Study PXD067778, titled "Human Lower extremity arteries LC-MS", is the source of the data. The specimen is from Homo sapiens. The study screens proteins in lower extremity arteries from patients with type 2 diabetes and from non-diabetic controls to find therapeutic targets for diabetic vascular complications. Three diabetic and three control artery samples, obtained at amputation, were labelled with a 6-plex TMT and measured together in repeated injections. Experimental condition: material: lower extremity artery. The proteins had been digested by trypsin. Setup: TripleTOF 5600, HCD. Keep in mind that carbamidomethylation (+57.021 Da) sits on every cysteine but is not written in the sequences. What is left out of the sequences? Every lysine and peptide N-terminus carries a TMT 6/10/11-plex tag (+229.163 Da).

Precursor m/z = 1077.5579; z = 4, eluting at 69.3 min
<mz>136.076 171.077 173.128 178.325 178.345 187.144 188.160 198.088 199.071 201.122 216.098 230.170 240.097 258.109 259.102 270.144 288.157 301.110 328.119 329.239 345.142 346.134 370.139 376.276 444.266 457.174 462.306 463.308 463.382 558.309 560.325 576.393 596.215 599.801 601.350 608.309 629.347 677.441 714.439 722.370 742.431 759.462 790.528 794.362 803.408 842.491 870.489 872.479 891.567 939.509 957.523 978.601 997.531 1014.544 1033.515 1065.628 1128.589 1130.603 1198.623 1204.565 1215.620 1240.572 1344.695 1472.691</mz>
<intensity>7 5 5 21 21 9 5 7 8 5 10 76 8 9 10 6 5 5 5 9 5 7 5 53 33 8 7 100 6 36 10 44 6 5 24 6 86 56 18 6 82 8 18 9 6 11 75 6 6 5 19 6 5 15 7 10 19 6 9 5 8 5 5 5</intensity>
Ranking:
- VDNALQSGNSQESVTEQDSKDSTYSLSSTLTLSK | high, 99%
Modifications: only the fixed ones
Theoretical neutral mass: 4306.1908 Da
Mass error: +2.7 ppm
Explained intensity: 82%
Bonds covered: 18 of 33
Residues the ladder does not order: Q11-L26
Peak assignments: 376.276: y1; 463.308: y2; 576.393: y3; 677.441: y4; 790.528: y5; 891.567: y6; 978.601: y7; 1065.628: y8; 329.239: b1; 444.266: b2; 558.309: b3; 629.347: b4; 742.431: b5; 870.489: b6; 957.523: b7; 1014.544: b8; 1128.589: b9; 1215.620: b10; 939.509: b7-H2O; 601.350: a4; 714.439: a5; 842.491: a6; 173.128: internal VT-CO; 198.088: internal QS-H2O; 201.122: internal VT; 216.098: internal QS; 240.097: internal QE-H2O; 258.109: internal QE; 259.102: internal SGN; 270.144: internal SVT-H2O; 288.157: internal SVT; 345.142: internal SQE; 346.134: internal SGNS; 560.325: internal DSK; 136.076: immonium Y; 230.170: cleaved tag